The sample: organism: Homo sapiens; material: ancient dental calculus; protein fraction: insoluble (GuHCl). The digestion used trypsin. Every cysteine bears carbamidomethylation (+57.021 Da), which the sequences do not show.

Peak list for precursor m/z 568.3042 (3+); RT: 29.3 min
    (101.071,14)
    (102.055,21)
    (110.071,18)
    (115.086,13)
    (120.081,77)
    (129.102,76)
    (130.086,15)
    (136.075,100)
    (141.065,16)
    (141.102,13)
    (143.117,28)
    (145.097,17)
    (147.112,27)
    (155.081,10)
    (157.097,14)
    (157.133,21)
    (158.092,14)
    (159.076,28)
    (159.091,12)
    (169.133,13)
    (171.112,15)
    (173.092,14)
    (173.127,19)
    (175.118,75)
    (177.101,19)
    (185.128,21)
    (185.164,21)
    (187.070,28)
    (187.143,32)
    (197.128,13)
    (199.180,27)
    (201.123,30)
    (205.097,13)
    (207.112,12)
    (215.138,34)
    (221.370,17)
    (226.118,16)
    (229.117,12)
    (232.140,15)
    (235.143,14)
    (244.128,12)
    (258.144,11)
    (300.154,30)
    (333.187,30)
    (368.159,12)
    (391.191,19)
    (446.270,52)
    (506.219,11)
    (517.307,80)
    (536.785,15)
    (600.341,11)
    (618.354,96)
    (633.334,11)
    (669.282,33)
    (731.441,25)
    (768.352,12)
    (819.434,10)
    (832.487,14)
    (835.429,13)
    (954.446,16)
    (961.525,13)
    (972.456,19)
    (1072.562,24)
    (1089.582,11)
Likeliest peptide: ADLADKQETLTALTGR
Confidence in the match: very strong
Lower-ranked matches: none in contention
Molecular formula: C71H123N21O27 | Calculated monoisotopic mass: 1701.8897 Da | Error: +0.6 ppm | Bonds covered: 12 of 15 | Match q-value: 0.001 | Precursor neutral mass: 1701.891 Da
Matched peaks: 101.071 = immonium Q, 102.055 = immonium E, 158.092 = y1-NH3+, 159.076 = a2+, 175.118 = y1+, 187.070 = b2+, 232.140 = y2+, 300.154 = b3+, 333.187 = y3+, 446.270 = y4+, 517.307 = y5+, 536.785 = y10-NH3++, 600.341 = y6-H2O+, 618.354 = y6+, 731.441 = y7+, 832.487 = y8+, 954.446 = b9-H2O+, 961.525 = y9+, 972.456 = b9+, 1072.562 = y10-NH3+, 1089.582 = y10+